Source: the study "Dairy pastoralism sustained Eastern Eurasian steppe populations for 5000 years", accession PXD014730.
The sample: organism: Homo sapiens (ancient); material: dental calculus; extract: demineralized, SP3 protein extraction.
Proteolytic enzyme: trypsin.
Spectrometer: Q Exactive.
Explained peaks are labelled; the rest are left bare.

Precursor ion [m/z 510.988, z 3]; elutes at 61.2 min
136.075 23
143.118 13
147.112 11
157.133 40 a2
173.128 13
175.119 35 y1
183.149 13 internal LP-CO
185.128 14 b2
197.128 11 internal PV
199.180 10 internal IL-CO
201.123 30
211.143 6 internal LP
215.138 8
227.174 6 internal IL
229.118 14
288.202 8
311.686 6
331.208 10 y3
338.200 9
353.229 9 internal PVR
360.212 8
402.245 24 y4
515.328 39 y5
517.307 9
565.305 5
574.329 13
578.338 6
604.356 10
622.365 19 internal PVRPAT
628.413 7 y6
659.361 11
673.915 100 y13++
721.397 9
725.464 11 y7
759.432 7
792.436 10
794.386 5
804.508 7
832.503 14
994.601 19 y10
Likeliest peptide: ALPVRPATPILAGVR (0.99)
Modified residues: none
Monoisotopic mass: 1529.9406 Da
Backbone bonds with an ion: 8 of 14
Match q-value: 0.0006
Neutral mass: 1529.942 Da